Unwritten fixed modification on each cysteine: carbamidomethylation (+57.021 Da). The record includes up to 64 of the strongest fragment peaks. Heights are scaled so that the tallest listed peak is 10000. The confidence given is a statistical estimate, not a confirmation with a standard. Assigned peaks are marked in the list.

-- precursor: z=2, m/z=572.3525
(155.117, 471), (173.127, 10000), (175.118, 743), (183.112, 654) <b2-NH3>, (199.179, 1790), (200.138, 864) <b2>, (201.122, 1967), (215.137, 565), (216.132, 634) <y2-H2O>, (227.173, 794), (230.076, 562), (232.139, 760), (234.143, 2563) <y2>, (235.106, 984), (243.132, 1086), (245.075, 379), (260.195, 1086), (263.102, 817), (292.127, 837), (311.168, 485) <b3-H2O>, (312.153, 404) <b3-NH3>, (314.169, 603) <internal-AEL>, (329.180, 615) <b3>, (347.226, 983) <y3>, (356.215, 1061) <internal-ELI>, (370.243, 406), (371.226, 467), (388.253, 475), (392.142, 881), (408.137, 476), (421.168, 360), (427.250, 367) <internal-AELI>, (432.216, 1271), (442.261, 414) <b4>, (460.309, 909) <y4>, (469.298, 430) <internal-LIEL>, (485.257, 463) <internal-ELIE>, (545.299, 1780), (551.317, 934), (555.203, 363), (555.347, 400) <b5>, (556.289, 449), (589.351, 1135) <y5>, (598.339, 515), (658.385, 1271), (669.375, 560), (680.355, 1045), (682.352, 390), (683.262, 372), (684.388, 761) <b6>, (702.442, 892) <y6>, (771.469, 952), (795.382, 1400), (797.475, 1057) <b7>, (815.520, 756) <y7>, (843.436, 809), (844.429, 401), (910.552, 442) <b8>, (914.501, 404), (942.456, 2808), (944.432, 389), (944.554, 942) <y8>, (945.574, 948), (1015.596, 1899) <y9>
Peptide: KAELIELLSK
P(correct): 0.99
Other contenders: none
Precursor mass error: -0.5 ppm
Intensity explained: 31%
Cleavages seen: 8 of 9
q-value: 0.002
Precursor neutral mass: 1142.690 Da
Residues the ladder does not order: S9-K10

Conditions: Cleaved with trypsin. MS/MS acquired on Q Exactive.